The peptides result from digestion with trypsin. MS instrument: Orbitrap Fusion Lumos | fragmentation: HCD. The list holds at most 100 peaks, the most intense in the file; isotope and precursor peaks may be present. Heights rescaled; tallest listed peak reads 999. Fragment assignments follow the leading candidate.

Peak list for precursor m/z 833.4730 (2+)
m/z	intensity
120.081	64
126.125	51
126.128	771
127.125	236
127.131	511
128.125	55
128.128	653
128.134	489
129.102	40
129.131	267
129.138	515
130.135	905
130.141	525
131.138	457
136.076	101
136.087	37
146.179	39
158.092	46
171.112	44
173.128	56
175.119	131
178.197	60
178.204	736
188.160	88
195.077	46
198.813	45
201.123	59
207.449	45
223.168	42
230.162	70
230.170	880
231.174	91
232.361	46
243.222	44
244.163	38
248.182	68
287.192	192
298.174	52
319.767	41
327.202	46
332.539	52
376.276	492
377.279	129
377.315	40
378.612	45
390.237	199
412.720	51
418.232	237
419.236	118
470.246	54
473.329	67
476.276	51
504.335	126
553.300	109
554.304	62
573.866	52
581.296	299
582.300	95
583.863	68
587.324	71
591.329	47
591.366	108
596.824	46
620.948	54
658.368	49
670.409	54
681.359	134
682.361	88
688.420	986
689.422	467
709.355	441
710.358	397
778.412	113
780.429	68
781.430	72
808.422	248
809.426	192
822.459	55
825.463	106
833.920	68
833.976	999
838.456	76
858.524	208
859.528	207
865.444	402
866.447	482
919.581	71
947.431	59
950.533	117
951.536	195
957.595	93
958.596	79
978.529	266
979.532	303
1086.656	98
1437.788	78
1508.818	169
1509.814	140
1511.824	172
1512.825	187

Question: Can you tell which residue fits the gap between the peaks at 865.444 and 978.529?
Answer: The difference is 113.085, which corresponds to leucine or isoleucine (L/I), residue mass 113.084.

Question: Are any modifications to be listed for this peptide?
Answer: Yes. The peptide carries the following: a TMT 6/10/11-plex tag on the N-terminus and a TMT 6/10/11-plex tag on K11.

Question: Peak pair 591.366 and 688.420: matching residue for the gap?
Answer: Gap 97.054: proline (P), residue mass 97.053.

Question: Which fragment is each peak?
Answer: tag reporter at 126.125, tag reporter at 126.128, tag reporter at 127.125, tag reporter at 127.131, tag reporter at 128.125, tag reporter at 128.128, tag reporter at 128.134, tag reporter at 129.131, tag reporter at 129.138, tag reporter at 130.135, tag reporter at 130.141, tag reporter at 131.138, Y immonium at 136.076, int. GL at 171.112, tag ion at 230.170, tag ion isotope at 231.174, b1 at 287.192, int. LPS at 298.174, y1 at 376.276, y1 isotope at 377.279, a2 at 390.237, b2 at 418.232, b2 isotope at 419.236, y2 at 504.335, a3 at 553.300, a3 isotope at 554.304, b3 at 581.296, b3 isotope at 582.300, y3 at 591.366, y4-H2O at 670.409, a4 at 681.359, a4 isotope at 682.361, y4 at 688.420, y4 isotope at 689.422, b4 at 709.355, b4 isotope at 710.358, a5 at 780.429, b5 at 808.422, b5 isotope at 809.426, y6 at 858.524, y6 isotope at 859.528, b6 at 865.444, a7 at 950.533, y7 at 957.595, y7 isotope at 958.596, b7 at 978.529, b7 isotope at 979.532

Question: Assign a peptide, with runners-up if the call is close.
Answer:
#1 (tmt)-GMYQVGLPSQK(tmt) (confident, 99%)